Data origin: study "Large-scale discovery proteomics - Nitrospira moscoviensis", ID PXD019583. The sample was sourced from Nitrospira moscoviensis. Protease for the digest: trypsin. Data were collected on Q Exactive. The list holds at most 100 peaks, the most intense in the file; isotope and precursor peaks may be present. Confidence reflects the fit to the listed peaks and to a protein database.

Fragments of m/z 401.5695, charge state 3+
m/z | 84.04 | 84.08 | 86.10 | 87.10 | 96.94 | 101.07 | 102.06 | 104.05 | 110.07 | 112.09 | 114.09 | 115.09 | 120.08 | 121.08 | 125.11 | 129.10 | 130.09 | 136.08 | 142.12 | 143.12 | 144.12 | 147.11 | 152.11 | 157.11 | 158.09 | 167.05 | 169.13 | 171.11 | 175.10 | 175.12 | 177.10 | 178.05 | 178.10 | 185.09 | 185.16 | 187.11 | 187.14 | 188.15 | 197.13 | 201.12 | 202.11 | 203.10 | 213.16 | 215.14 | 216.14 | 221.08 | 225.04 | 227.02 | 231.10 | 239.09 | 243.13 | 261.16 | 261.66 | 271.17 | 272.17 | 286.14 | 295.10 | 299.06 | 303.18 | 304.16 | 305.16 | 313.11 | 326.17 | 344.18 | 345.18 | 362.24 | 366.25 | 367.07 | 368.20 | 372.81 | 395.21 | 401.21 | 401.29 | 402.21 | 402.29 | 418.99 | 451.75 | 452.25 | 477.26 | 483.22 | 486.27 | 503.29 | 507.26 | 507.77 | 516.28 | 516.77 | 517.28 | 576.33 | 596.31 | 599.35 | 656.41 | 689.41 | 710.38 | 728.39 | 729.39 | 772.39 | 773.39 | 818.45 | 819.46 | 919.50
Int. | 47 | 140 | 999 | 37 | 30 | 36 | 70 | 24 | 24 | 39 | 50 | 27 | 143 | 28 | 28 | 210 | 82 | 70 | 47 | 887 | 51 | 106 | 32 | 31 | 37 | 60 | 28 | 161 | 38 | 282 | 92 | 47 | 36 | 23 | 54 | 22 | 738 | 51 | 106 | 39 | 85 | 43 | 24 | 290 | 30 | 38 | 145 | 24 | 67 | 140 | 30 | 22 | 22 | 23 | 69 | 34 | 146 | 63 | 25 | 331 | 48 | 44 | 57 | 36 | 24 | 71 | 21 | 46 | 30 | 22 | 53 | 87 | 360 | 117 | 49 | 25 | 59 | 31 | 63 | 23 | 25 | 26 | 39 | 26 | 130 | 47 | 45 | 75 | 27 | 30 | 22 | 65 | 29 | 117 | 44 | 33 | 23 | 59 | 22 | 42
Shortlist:
#1 AVLTELVDSKK	99%
Elemental formula: C53H95N13O18
Calculated mass: 1201.6918 Da
Share of listed intensity explained: 37%
Backbone bonds with an ion: 8 of 10
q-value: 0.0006
Organism: Nitrospira moscoviensis
Measured neutral mass: 1201.687 Da
Peaks accounted for: 84.04: E-H2O immonium, 84.08: K-NH3 immonium, 86.10: L/I immonium, 87.10: L/I immonium isotope, 102.06: E immonium, 129.10: y1-H2O, 130.09: y1-NH3, 143.12: a2, 144.12: a2 isotope, 147.11: y1, 171.11: b2, 326.17: LTE-H2O internal, 344.18: LTE internal, 362.24: y3, 477.26: y4, 576.33: y5, 689.41: y6, 818.45: y7, 819.46: y7 isotope, 919.50: y8